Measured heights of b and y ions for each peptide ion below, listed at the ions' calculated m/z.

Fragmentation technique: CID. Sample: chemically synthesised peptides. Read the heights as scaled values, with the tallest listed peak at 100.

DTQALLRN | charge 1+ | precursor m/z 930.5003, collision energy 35
416.178; 5 [b4]
529.262; 5 [b5]
586.367; 1 [y5]
642.346; 3 [b6]
714.426; 2 [y6]
798.447; 46 [b7]
815.473; 100 [y7]

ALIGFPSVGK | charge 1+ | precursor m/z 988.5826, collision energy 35
303.203; 3 [y3]
355.234; 3 [b4]
390.235; 3 [y4]
487.287; 100 [y5]
502.302; 12 [b5]
599.355; 2 [b6]
634.356; 13 [y6]
686.387; 4 [b7]
691.377; 42 [y7]
785.456; 11 [b8]
804.461; 23 [y8]
842.477; 6 [b9]
917.545; 2 [y9]

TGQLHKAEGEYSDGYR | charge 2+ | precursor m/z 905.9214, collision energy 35
287.135; 2 [b3]
338.182; 1 [y2]
395.204; 44 [y3]
400.219; 2 [b4]
510.231; 4 [y4]
537.278; 23 [b5]
538.220; 4 [y9++]
597.263; 6 [y5]
637.786; 5 [y11++]
665.373; 30 [b6]
706.315; 35 [y12++]
708.823; 1 [b13++]
736.410; 11 [b7]
737.334; 4 [b14++]
760.326; 21 [y6]
762.857; 14 [y13++]
818.866; 4 [b15++]
826.887; 5 [y14++]
855.398; 5 [y15++]
865.453; 25 [b8]
889.369; 13 [y7]
922.474; 2 [b9]
946.390; 46 [y8]
1051.517; 14 [b10]
1075.433; 32 [y9]
1146.470; 100 [y10]
1214.580; 6 [b11]
1274.565; 52 [y11]
1301.612; 2 [b12]
1411.624; 20 [y12]
1416.639; 42 [b13]
1524.708; 3 [y13]
1636.724; 3 [b15]

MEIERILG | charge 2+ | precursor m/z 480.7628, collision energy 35
189.123; 9 [y2]
261.090; 49 [b2]
302.207; 2 [y3]
350.721; 5 [y6++]
374.174; 10 [b3]
386.705; 22 [b6++]
443.247; 100 [b7++]
458.309; 12 [y4]
503.217; 4 [b4]
587.351; 24 [y5]
659.318; 6 [b5]
700.435; 86 [y6]
772.402; 43 [b6]
829.478; 12 [y7]

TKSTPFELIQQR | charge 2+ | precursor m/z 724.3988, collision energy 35
230.150; 7 [b2]
303.178; 2 [y2]
317.182; 4 [b3]
331.679; 2 [b6++]
418.230; 12 [b4]
431.236; 12 [y3]
515.282; 4 [b5]
544.320; 13 [y4]
566.311; 5 [y9++]
657.404; 15 [y5]
662.351; 1 [b6]
673.875; 8 [y11++]
786.447; 8 [y6]
791.393; 4 [b7]
904.477; 5 [b8]
933.515; 6 [y7]
1017.562; 8 [b9]
1030.568; 100 [y8]
1131.616; 20 [y9]
1145.620; 2 [b10]
1218.648; 58 [y10]
1273.679; 2 [b11]

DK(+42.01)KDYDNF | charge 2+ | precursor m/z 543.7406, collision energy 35
166.086; 12 [y1]
280.129; 15 [y2]
286.140; 31 [b2]
395.156; 10 [y3]
404.180; 4 [b6++]
414.235; 7 [b3]
461.201; 100 [b7++]
486.227; 5 [y7++]
529.262; 8 [b4]
558.219; 3 [y4]
673.246; 11 [y5]
692.325; 18 [b5]
801.341; 51 [y6]
807.352; 41 [b6]
921.395; 31 [b7]

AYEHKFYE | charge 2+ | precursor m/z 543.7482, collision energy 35
235.108; 30 [b2]
293.647; 1 [y4++]
311.124; 36 [y2]
362.177; 8 [y5++]
364.150; 7 [b3]
388.690; 4 [b6++]
426.698; 37 [y6++]
458.192; 6 [y3]
470.222; 100 [b7++]
501.209; 14 [b4]
508.230; 52 [y7++]
586.287; 24 [y4]
629.304; 16 [b5]
723.346; 69 [y5]
776.373; 31 [b6]
852.389; 50 [y6]
939.436; 24 [b7]
1015.452; 2 [y7]

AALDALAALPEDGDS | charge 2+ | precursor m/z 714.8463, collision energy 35
442.230; 3 [b5]
555.314; 17 [b6]
619.221; 100 [y6]
626.351; 14 [b7]
697.388; 48 [b8]
732.305; 44 [y7]
803.342; 11 [y8]
810.472; 84 [b9]
874.379; 26 [y9]
987.463; 3 [y10]
1036.567; 2 [b11]
1058.500; 1 [y11]

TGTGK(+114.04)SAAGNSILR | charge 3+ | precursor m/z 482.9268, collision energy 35
159.076; 11 [b2]
175.119; 11 [y1]
201.147; 6 [y3++]
244.663; 3 [y4++]
260.124; 11 [b3]
280.145; 2 [b5++]
288.203; 45 [y2]
301.685; 16 [y5++]
317.146; 1 [b4]
330.195; 11 [y6++]
359.180; 22 [b7++]
365.714; 44 [y7++]
394.698; 40 [b8++]
401.287; 60 [y3]
423.209; 14 [b9++]
444.749; 31 [y9++]
488.319; 40 [y4]
523.747; 22 [b11++]
559.283; 16 [b5]
565.817; 18 [y10++]
580.289; 8 [b12++]
594.328; 56 [y11++]
602.362; 46 [y5]
636.831; 19 [b13++]
644.852; 79 [y12++]
646.315; 9 [b6]
659.383; 100 [y6]
673.363; 14 [y13++]
717.353; 12 [b7]
730.421; 46 [y7]
788.390; 12 [b8]
801.458; 1 [y8]
845.411; 6 [b9]